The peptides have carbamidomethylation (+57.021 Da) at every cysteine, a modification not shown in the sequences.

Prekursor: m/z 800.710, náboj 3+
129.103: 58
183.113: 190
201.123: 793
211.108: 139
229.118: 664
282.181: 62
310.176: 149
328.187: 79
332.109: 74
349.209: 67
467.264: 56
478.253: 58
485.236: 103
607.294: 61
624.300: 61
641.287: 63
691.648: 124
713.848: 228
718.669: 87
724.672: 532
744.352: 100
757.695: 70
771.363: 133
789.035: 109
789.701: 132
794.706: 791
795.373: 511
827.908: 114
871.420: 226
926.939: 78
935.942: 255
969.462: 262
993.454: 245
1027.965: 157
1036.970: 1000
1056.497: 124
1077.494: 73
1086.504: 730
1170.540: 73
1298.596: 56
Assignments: 129.103 y1-H2O, 201.123 a2, 211.108 b2-H2O, 229.118 b2, 310.176 b3-H2O, 328.187 b3, 332.109 internal-SDE, 349.209 y3, 478.253 y4, 485.236 y8^2, 607.294 y5, 691.648 y18^3, 713.848 y12^2, 724.672 y19^3, 744.352 y6, 757.695 y20^3, 771.363 y13^2, 794.706 precursor-H2O^3, 827.908 y14^2, 871.420 y15^2, 926.939 y16-H2O^2, 935.942 y16^2, 969.462 y8, 993.454 y17^2, 1027.965 y18-H2O^2, 1036.970 y18^2, 1056.497 y9, 1077.494 y19-H2O^2, 1086.504 y19^2, 1170.540 y10, 1298.596 y11
Best match: EVVSDESIDKQNSPQHEETTK (confident)
Modifications: none | Calculated mass: 2399.1088 Da | Matched intensity: 86% | Bond coverage: 17 of 20 | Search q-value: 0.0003 | Protein's organism: Candida albicans

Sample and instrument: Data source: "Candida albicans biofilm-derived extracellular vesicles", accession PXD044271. The analysed material came from Candida albicans. Proteolytic enzyme: trypsin. Spectra were acquired on Q Exactive HF.